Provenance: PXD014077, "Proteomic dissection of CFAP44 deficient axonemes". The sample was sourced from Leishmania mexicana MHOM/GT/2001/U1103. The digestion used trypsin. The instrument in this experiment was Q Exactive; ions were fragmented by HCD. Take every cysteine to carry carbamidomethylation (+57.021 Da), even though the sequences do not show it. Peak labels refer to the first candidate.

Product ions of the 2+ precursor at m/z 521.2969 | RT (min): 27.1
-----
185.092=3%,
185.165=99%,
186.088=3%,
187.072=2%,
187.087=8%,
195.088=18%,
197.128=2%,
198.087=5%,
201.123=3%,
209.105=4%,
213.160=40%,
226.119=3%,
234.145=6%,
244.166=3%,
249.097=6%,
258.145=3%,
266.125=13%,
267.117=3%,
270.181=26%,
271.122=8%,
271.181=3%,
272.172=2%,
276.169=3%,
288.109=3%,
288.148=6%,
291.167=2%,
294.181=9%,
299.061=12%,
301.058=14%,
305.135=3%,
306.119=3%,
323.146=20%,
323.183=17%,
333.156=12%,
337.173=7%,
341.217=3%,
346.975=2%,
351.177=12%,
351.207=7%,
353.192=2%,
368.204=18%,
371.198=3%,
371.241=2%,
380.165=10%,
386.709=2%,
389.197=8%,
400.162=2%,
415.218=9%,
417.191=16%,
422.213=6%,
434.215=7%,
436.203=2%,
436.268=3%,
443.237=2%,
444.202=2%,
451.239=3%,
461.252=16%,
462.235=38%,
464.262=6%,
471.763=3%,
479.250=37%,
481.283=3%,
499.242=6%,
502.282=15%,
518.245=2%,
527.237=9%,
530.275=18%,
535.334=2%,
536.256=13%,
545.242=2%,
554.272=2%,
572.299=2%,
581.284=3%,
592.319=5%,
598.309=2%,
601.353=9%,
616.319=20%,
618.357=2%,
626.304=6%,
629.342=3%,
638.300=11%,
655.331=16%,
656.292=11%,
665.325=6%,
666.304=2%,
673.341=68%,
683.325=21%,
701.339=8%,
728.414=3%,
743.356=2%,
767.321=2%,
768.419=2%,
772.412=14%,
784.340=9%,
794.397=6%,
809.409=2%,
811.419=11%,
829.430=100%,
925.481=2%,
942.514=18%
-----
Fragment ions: 185.165: a2 | 186.088: internal-QG | 195.088: internal-GH | 213.160: b2 | 266.125: internal-HQ | 270.181: b3 | 276.169: y2-H2O | 294.181: y2 | 323.146: internal-GHQ | 333.156: internal-QGF | 337.173: y6²⁺ | 351.177: internal-GVGH | 380.165: internal-GHQG | 386.709: y7²⁺ | 415.218: y8²⁺ | 422.213: internal-VGHQ | 461.252: y4-H2O | 462.235: y4-NH3 | 471.763: y9²⁺ | 616.319: y5 | 673.341: y6 | 772.412: y7 | 829.430: y8 | 925.481: y9-NH3 | 942.514: y9
Candidate: VLGVGHQGFK
Confidence in the match: confident
Close rivals: n/a
PTMs: none
Precursor error: +2.4 ppm
Matched intensity: 55%
Protein's organism: Leishmania mexicana
Neutral mass: 1040.579 Da